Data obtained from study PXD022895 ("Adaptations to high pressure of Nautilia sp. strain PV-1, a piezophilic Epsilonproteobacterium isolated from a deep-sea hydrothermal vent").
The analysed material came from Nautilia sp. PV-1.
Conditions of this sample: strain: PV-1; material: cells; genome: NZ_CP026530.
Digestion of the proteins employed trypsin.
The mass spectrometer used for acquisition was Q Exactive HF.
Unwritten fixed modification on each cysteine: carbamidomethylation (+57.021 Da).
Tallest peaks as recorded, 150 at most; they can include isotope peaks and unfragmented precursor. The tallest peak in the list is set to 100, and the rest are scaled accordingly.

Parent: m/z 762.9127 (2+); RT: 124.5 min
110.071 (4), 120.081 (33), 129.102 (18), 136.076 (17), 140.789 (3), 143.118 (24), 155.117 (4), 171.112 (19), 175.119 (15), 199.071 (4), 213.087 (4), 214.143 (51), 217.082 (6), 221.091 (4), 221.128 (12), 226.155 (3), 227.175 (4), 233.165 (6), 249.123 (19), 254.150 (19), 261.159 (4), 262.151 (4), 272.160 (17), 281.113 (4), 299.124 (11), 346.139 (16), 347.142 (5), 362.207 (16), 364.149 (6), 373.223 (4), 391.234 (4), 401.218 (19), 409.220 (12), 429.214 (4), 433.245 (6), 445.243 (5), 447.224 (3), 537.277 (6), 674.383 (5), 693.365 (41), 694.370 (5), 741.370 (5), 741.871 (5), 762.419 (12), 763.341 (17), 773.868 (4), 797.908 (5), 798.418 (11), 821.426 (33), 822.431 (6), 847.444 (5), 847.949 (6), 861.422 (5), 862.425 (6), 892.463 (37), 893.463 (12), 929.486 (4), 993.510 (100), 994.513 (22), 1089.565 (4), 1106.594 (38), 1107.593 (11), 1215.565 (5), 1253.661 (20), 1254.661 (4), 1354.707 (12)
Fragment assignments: 175.12 [y1], 262.15 [y2], 409.22 [y3], 537.28 [y4], 693.37 [y6], 821.43 [y7], 892.46 [y8], 993.51 [y9], 1106.59 [y10], 1253.66 [y11], 1354.71 [y12], 171.11 [b2], 272.16 [b3], 1089.57 [y10-NH3], 254.15 [b3-H2O], 401.22 [b4-H2O], 143.12 [a2], 221.13 [TF-CO internal], 233.17 [FL-CO internal], 249.12 [TF internal], 261.16 [FL internal], 362.21 [TFL internal], 433.25 [FLTA internal], 120.08 [imm F], 694.37 [y6 M+1], 822.43 [y7 M+1], 893.46 [y8 M+1], 994.51 [y9 M+1], 1107.59 [y10 M+1], 1254.66 [y11 M+1]
Best hit: AVTFLTAQGVQFSR
How sure: confident
Lower-ranked matches: none close
Mods: none
Mass error: +0.8 ppm
Residues the ladder does not order: A1-V2, G9-V10